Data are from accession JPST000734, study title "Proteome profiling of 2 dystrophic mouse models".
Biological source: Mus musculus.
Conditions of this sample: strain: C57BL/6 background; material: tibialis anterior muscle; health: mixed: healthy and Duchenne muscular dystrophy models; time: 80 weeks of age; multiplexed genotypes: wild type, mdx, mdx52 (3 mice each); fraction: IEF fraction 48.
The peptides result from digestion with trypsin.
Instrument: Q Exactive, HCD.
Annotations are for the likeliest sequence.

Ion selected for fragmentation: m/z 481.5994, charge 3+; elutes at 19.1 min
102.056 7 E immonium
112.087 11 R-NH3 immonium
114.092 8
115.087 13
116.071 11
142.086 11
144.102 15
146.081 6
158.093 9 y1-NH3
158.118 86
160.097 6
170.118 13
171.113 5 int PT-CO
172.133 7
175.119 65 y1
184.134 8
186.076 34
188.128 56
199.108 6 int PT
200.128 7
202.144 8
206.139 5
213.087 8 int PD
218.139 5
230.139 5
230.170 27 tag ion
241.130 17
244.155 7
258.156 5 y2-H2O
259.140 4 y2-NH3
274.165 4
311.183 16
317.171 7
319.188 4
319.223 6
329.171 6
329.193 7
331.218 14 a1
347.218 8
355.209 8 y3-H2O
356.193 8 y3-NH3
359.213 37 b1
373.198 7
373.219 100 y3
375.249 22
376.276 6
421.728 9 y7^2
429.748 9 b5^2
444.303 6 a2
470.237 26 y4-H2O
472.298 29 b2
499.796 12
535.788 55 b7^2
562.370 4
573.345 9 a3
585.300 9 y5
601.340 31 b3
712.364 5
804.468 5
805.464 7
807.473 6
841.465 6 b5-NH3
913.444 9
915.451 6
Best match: [TMT6plex]-ELETRPDPTR
How sure: almost certain, 99%
Other possibilities: none in contention
Modifications: a TMT 6/10/11-plex tag on the N-terminus; Chemical formula: C58[13C]4H104N17[15N]O21; Monoisotopic mass: 1441.7728 Da; Intensity explained: 51%; Backbone bonds with an ion: 6 of 9; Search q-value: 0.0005; From protein: Myeloid differentiation primary response protein MyD88 (Myd88, P22366); Order not fixed by the main ion series: T4-R5, P6-D7, P8-T9